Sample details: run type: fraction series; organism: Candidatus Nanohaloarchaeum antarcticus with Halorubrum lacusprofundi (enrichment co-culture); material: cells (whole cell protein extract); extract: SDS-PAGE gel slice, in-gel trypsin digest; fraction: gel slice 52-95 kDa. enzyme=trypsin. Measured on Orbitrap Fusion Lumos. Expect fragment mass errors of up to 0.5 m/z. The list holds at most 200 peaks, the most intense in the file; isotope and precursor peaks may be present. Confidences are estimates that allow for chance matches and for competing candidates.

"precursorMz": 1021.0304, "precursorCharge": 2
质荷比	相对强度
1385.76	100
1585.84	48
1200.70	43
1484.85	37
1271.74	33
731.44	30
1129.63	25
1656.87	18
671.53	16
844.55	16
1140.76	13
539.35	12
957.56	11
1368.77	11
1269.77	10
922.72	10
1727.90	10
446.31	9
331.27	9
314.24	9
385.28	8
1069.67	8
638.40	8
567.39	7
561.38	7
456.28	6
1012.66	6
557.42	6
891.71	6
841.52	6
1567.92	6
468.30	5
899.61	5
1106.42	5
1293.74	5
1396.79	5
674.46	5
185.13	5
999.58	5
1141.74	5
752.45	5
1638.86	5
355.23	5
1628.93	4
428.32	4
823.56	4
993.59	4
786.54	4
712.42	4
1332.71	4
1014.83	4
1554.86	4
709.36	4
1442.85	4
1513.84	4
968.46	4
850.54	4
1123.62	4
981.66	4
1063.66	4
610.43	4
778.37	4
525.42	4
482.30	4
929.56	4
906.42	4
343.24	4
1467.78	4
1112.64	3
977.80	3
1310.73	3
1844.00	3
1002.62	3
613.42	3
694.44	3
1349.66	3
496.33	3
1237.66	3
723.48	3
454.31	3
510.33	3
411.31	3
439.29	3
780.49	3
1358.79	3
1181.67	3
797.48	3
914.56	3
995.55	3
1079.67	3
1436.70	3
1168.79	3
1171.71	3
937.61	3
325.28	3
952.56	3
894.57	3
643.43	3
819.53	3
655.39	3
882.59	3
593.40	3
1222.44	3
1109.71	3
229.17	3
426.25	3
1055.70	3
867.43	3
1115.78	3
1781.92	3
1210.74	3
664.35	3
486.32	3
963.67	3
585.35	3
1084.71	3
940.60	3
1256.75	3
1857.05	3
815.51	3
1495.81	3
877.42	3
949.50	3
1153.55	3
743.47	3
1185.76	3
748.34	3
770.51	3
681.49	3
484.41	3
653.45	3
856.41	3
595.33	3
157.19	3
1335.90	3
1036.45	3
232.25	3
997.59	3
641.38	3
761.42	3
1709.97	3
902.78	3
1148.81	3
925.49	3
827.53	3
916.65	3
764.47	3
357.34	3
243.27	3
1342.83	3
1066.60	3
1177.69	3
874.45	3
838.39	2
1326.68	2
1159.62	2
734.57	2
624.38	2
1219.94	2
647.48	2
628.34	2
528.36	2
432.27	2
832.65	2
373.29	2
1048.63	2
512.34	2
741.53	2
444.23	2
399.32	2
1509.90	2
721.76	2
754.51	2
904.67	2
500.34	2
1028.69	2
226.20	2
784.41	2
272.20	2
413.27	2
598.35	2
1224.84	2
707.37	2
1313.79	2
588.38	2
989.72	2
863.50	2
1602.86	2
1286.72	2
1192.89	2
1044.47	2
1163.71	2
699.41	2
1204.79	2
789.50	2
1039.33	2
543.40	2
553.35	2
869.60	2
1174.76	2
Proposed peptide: ALEAATVNAAD(cam)LLGLDDVGR - 0.75
Identified fragments:
| m/z | ion |
|---|---|
| 1385.76 | y13 |
| 1585.84 | y15 |
| 1200.70 | y11 |
| 1484.85 | y14 |
| 1271.74 | y12 |
| 731.44 | y7 |
| 1129.63 | y10 |
| 1656.87 | y16 |
| 844.55 | y8 |
| 539.35 | b6-18 |
| 957.56 | y9 |
| 1368.77 | y13-17 |
| 1727.90 | y17 |
| 446.31 | y4 |
| 331.27 | y3 |
| 314.24 | b3 |
| 385.28 | b4 |
| 638.40 | b7-18 |
| 561.38 | y5 |
| 456.28 | b5 |
| 557.42 | b6 |
| 841.52 | b9 |
| 1293.74 | b13-17 |
| 674.46 | y6 |
| 185.13 | b2 |
| 752.45 | b8-18 |
| 1638.86 | y16-18 |
| 823.56 | b9-18 |
| 1467.78 | y14-17 |
| 1112.64 | y10-17 |
| 1310.73 | b13 |
| 894.57 | b10-18 |
| 940.60 | y9-17 |
| 1857.05 | y18 |
| 770.51 | b8 |
| 232.25 | y2 |
| 1709.97 | y17-18 |
| 827.53 | y8-17 |
| 1066.60 | b11-18 |